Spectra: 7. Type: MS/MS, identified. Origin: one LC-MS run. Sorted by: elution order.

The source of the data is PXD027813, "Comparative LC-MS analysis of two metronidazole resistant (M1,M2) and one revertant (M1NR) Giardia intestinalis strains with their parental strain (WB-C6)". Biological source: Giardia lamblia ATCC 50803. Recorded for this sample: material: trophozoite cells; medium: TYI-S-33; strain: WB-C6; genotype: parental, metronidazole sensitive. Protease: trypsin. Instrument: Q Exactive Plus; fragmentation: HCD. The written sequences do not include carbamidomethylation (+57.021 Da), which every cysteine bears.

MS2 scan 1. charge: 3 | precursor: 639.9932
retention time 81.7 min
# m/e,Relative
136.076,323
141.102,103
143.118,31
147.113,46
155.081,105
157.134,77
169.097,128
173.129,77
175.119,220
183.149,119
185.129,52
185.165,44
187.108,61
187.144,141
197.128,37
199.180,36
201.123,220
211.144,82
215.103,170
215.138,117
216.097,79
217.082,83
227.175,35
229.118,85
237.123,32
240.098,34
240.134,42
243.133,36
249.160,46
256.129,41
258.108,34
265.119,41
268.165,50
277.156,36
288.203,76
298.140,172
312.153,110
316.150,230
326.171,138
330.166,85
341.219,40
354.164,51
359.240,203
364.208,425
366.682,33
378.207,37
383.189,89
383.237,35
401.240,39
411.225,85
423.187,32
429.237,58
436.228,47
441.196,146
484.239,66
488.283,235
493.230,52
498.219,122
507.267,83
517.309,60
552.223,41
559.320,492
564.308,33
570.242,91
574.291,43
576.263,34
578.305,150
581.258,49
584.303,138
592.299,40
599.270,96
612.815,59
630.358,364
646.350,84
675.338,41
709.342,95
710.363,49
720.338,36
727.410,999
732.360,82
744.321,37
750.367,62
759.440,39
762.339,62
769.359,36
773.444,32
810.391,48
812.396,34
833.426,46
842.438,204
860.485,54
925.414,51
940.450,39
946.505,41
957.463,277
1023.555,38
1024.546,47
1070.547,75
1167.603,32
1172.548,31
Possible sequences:
  VDTLYTGPLDDPAAEAIR with an M+1 precursor	0.99
Modified residues: none
Elemental formula: C84H133N21O30
Explained intensity: 75%
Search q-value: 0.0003
From protein: Elongation factor 2 (GL50803_0017570, A8BU59)
Measured neutral mass: 1916.958 Da (M+1 peak)
Stretches of unproven order: V1-D2
Fragment annotation: 136.08 [imm. Y], 141.10 [internal PA-CO], 155.08 [internal GP], 157.13 [internal AI-CO], 169.10 [internal PA], 175.12 [y1], 183.15 [internal PL-CO], 185.13 [internal AI], 187.11 [a2], 187.14 [internal TL-CO], 197.13 [internal TL-H2O], 201.12 [internal LD-CO], 211.14 [internal PL], 215.10 [b2], 215.14 [internal TL], 217.08 [internal DT], 229.12 [internal LD], 237.12 [internal YT-CO], 240.13 [internal PAA], 249.16 [internal LY-CO], 256.13 [internal TGP], 265.12 [internal YT], 268.17 [internal GPL], 277.16 [internal LY], 288.20 [y2], 298.14 [b3-H2O], 312.15 [internal DTL-H2O], 316.15 [b3], 326.17 [internal PLD], 330.17 [internal DTL], 359.24 [y3], 364.21 [y7 2+], 401.24 [a4], 411.23 [b4-H2O], 429.24 [b4], 441.20 [internal PLDD], 488.28 [y4], 493.23 [internal DTLY], 559.32 [y5], 574.29 [b5-H2O], 584.30 [y11 2+], 592.30 [b5], 612.82 [y12 2+], 630.36 [y6], 675.34 [b6-H2O], 727.41 [y7], 732.36 [b7-H2O], 750.37 [b7], 842.44 [y8], 957.46 [y9], 1070.55 [y10], 1167.60 [y11], 1172.55 [b11-H2O]

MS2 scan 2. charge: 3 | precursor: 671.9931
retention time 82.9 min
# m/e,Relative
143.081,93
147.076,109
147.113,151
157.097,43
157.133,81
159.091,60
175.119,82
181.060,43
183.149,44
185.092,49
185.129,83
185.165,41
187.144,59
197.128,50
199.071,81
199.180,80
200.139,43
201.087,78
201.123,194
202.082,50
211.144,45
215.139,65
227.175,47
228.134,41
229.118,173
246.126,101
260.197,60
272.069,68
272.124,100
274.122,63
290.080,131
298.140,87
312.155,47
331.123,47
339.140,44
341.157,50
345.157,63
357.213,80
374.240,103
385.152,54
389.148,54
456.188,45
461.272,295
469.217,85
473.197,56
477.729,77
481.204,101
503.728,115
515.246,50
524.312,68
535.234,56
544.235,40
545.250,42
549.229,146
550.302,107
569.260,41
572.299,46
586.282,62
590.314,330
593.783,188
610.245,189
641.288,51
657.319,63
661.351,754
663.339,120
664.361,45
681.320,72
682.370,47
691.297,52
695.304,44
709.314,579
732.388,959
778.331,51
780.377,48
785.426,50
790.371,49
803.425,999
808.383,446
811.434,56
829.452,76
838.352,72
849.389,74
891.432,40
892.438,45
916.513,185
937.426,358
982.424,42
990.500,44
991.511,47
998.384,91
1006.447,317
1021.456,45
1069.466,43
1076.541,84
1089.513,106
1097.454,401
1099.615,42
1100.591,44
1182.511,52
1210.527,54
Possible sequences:
  LDHDEVVECLAAAESNIK with an M+1 precursor	0.99
Modified residues: only the fixed ones
Elemental formula: C84H137N23O32S
Explained intensity: 68%
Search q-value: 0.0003
From protein: Ankyrin repeat protein 1 (GL50803_0017568, A0A644F7J0)
Measured neutral mass: 2012.957 Da (M+1 peak)
Stretches of unproven order: L1-D2, H3-D4
Fragment annotation: 143.08 [internal AA], 147.11 [y1], 157.13 [internal LA-CO], 185.13 [internal LA], 200.14 [internal NI-CO], 201.09 [internal AE], 201.12 [a2], 202.08 [internal SN], 228.13 [internal NI], 229.12 [b2], 246.13 [internal CL-CO], 260.20 [y2], 272.07 [internal EC-H2O], 272.12 [internal AAE], 274.12 [internal CL], 290.08 [internal EC], 331.12 [internal ESN], 345.16 [internal CLA], 357.21 [y3-NH3], 374.24 [y3], 389.15 [internal VEC], 461.27 [y4], 469.22 [b8 2+], 481.20 [b4], 549.23 [b9 2+], 572.30 [y5-H2O], 590.31 [y5], 610.25 [b5], 641.29 [b11 2+], 661.35 [y6], 681.32 [a6], 691.30 [b6-H2O], 709.31 [b6], 732.39 [y7], 790.37 [b7-H2O], 803.43 [y8], 808.38 [b7], 916.51 [y9], 937.43 [b8], 1069.47 [a9], 1076.54 [y10], 1097.45 [b9]

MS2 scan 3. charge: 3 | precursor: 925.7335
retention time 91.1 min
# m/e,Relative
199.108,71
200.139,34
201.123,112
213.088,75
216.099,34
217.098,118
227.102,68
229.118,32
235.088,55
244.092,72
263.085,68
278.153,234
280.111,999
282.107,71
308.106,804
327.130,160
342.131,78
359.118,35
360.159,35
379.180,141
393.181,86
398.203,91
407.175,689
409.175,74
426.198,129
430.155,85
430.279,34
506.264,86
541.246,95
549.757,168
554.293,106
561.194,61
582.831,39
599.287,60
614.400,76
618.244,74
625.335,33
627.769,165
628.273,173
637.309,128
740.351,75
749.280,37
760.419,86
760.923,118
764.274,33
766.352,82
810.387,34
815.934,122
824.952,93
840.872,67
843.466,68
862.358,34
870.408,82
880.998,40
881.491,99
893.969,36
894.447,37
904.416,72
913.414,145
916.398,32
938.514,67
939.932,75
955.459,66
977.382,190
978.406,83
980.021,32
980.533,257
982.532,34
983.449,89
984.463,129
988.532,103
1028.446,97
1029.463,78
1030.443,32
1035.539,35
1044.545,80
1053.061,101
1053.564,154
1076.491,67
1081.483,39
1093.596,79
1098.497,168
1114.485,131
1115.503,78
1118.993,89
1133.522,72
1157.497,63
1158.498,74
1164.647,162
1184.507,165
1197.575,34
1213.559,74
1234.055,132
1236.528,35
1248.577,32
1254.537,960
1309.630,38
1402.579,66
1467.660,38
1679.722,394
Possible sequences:
  CFVMNEDAKPDNVPEDFEMLDMK with an M+1 precursor	0.99
Modified residues: only the fixed ones
Elemental formula: C118H180N28O41S4
Explained intensity: 60%
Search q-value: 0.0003
From protein: pyruvate dehydrogenase (NADP(+)) (GL50803_00114609, E2RTZ1)
Measured neutral mass: 2774.179 Da (M+1 peak)
Stretches of unproven order: C1-F2, N5-D7, P10-D11, N12-V13, M22-K23
Fragment annotation: 199.11 [internal PE-CO], 200.14 [internal AK], 201.12 [internal LD-CO], 213.09 [internal PD], 216.10 [internal NE-CO], 227.10 [internal PE], 229.12 [internal LD], 244.09 [internal NE], 278.15 [y2], 280.11 [a2], 308.11 [b2], 327.13 [internal PDN], 342.13 [internal PED], 359.12 [internal NED], 360.16 [internal MLD], 379.18 [a3], 393.18 [y3], 407.18 [b3], 426.20 [internal PDNV], 430.16 [internal NEDA], 506.26 [y4], 618.24 [internal PEDFE], 627.77 [y10 2+], 628.27 [y10 2+ M+1], 637.31 [y5], 749.28 [internal PEDFEM], 764.27 [b6-NH3], 766.35 [y6], 904.42 [y15 2+], 913.41 [y7], 939.93 [y16 2+], 1028.45 [y8], 1118.99 [y19 2+], 1157.50 [y9], 1158.50 [y9 M+1], 1184.51 [y20 2+], 1234.06 [y21 2+], 1236.53 [y10-H2O], 1254.54 [y10], 1467.66 [y12], 1679.72 [y14]

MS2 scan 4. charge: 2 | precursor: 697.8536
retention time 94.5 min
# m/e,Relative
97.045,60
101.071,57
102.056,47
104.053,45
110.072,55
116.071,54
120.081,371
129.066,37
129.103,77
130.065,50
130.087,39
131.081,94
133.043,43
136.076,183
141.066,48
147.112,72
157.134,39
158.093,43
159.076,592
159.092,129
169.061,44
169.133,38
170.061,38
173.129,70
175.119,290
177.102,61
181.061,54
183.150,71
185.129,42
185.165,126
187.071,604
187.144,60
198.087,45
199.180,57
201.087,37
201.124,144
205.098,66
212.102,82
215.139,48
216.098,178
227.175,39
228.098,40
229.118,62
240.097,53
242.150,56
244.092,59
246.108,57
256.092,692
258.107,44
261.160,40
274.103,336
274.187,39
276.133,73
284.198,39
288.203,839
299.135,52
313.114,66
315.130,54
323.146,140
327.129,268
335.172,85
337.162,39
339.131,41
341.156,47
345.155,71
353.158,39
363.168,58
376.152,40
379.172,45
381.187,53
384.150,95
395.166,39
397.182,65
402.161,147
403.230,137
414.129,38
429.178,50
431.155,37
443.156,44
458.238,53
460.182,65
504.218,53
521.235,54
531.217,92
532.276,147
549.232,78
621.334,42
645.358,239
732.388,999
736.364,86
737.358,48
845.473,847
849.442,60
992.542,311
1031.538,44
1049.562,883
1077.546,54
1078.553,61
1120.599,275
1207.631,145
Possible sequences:
  DASAGFLSLEDLR with an M+1 precursor	0.99
Modified residues: none
Elemental formula: C60H96N16O22
Explained intensity: 72%
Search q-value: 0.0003
From protein: Flagella associated protein (GL50803_0041512, A0A644FDU4)
Measured neutral mass: 1393.693 Da (M+1 peak)
Stretches of unproven order: D1-A2
Fragment annotation: 101.07 [internal AG-CO], 102.06 [imm. E], 120.08 [imm. F], 129.07 [internal AG], 158.09 [y1-NH3], 159.08 [a2], 169.06 [b2-H2O], 173.13 [internal LS-CO], 175.12 [y1], 177.10 [internal GF-CO], 187.07 [b2], 198.09 [internal SAG-H2O], 201.12 [internal LS], 205.10 [internal GF], 216.10 [internal SAG], 229.12 [internal DL], 246.11 [a3], 256.09 [b3-H2O], 261.16 [internal FL], 274.10 [b3], 276.13 [internal AGF], 288.20 [y2], 327.13 [b4-H2O], 363.17 [internal SAGF], 384.15 [b5-H2O], 402.16 [b5], 403.23 [y3], 521.24 [a6], 531.22 [b6-H2O], 532.28 [y4], 549.23 [b6], 645.36 [y5], 732.39 [y6], 845.47 [y7], 992.54 [y8], 1049.56 [y9], 1120.60 [y10], 1207.63 [y11]

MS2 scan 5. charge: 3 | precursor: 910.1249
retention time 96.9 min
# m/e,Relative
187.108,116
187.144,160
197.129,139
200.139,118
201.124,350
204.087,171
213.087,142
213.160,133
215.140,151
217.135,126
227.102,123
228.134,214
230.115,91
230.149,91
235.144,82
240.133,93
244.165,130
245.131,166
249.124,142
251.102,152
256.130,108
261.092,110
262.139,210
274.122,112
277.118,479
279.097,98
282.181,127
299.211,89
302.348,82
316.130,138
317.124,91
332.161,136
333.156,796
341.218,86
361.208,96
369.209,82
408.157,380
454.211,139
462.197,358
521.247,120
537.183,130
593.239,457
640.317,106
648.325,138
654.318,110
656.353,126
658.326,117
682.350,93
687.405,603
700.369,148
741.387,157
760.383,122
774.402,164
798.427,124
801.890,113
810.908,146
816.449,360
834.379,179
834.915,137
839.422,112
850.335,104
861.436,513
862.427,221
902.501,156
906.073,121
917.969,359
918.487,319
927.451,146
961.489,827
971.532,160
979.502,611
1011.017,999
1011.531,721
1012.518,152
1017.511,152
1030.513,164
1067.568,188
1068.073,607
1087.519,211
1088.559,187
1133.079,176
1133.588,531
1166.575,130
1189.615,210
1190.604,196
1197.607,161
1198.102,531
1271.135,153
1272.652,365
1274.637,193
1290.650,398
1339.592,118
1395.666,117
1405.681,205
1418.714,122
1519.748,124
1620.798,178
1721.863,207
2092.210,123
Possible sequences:
  NAFEMIVSITTTQTTADKEGNIVDK with an M+2 precursor	0.99
Modified residues: none
Elemental formula: C116H192N30O43S
Explained intensity: 47%
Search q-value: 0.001
From protein: Bip (GL50803_0017121, A0A644F4P9)
Measured neutral mass: 2727.353 Da (M+2 peak)
Stretches of unproven order: N1-A2, E19-I22, D24-K25
Fragment annotation: 262.14 [y2], 316.13 [b3-NH3], 333.16 [b3], 361.21 [y3], 408.16 [internal FEM], 462.20 [b4], 593.24 [b5], 760.38 [y14 2+], 774.40 [y7], 801.89 [y15-H2O 2+], 810.91 [y15 2+], 861.44 [y16 2+], 902.50 [y8], 917.97 [y17 2+], 961.49 [y18 2+], 1011.02 [y19 2+], 1017.51 [y9], 1067.57 [y20 2+], 1068.07 [y20 2+ M+1], 1088.56 [y10], 1133.08 [y21 2+], 1133.59 [y21 2+ M+1], 1189.62 [y11], 1197.61 [y22 2+], 1198.10 [y22 2+ M+1], 1271.14 [y23 2+], 1272.65 [y12-H2O], 1290.65 [y12], 1418.71 [y13], 1519.75 [y14], 1620.80 [y15], 1721.86 [y16]

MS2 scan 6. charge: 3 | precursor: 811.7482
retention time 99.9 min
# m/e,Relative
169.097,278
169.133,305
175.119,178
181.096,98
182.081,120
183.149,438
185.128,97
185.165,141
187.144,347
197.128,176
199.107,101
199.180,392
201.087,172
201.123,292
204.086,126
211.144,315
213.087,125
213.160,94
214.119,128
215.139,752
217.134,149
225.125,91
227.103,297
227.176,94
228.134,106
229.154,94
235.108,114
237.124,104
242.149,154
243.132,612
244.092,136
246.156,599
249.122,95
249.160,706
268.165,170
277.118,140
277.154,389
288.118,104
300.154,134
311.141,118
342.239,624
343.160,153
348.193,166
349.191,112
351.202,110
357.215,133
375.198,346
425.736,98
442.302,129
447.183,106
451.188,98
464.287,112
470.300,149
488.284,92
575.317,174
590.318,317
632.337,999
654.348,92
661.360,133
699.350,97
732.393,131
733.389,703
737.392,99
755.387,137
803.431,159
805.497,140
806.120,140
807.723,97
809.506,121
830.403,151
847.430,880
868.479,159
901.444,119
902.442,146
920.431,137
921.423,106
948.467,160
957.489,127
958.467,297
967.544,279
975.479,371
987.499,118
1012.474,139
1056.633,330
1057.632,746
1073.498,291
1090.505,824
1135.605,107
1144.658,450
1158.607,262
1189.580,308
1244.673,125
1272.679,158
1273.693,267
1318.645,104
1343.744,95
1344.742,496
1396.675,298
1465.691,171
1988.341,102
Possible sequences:
  LEGSPAVTLVFEVDQNTGSIEAR with an M+1 precursor	0.99
Modified residues: none
Elemental formula: C105H170N28O38
Explained intensity: 40%
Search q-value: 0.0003
From protein: Uncharacterized protein (GL50803_009780, A8BFU4)
Measured neutral mass: 2432.223 Da (M+1 peak)
Stretches of unproven order: L1-E2, S4-V7
Fragment annotation: 175.12 [y1], 215.14 [a2], 225.13 [b2-H2O], 243.13 [b2], 246.16 [y2], 268.17 [internal PAV], 300.15 [b3], 343.16 [internal VDQ], 375.20 [y3], 488.28 [y4], 575.32 [y5], 632.34 [y6], 654.35 [b7], 733.39 [y7], 737.39 [b8-H2O], 755.39 [b8], 830.40 [y8-NH3], 847.43 [y8], 868.48 [b9], 957.49 [y9-H2O], 958.47 [y9-NH3], 967.54 [b10], 975.48 [y9], 1073.50 [y10-NH3], 1090.51 [y10], 1189.58 [y11], 1318.65 [y12], 1465.69 [y13]

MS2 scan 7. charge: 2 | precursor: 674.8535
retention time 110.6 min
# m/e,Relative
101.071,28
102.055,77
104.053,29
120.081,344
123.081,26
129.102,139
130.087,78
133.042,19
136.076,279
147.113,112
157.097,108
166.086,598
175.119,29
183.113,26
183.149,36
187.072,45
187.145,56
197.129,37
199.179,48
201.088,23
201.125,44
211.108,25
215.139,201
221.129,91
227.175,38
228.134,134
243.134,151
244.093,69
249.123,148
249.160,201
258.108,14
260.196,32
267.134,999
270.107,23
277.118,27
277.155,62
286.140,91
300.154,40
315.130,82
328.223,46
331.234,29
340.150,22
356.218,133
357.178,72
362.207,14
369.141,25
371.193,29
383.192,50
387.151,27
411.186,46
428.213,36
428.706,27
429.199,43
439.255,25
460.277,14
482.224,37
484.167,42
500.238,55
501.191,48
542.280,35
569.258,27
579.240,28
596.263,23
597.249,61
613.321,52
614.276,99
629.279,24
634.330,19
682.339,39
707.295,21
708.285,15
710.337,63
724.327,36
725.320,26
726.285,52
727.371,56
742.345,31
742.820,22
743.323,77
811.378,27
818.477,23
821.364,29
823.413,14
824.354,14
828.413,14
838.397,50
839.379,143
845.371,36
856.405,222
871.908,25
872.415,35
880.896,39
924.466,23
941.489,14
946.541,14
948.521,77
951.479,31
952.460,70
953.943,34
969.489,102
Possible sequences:
  INEAGELELITF	0.98
Modified residues: none
Elemental formula: C61H97N13O21
Explained intensity: 62%
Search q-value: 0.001
From protein: Thioredoxin (GL50803_00104250, A8B4C4)
Measured neutral mass: 1347.692 Da
Stretches of unproven order: I1-N2, G5-E6, L7-E8
Fragment annotation: 102.06 [imm. E], 120.08 [imm. F], 166.09 [y1], 187.07 [internal GE], 187.15 [internal IT-CO], 197.13 [internal IT-H2O], 199.18 [internal LI-CO], 201.09 [internal EA], 211.11 [b2-NH3], 215.14 [internal IT], 227.18 [internal LI], 228.13 [b2], 243.13 [internal EL], 244.09 [internal NE], 249.12 [y2-H2O], 258.11 [internal EAG], 267.13 [y2], 300.15 [internal GEL], 315.13 [internal NEA], 328.22 [internal LIT], 340.15 [b3-NH3], 356.22 [internal LEL], 357.18 [b3], 362.21 [y3-H2O], 371.19 [internal AGEL], 387.15 [internal EAGE], 411.19 [b4-NH3], 428.21 [b4], 429.20 [internal GELE], 596.26 [b6-H2O], 597.25 [b6-NH3], 614.28 [b6], 710.34 [b7-NH3], 828.41 [a8], 838.40 [b8-H2O], 839.38 [b8-NH3], 856.41 [b8], 941.49 [a9], 951.48 [b9-H2O], 952.46 [b9-NH3], 969.49 [b9]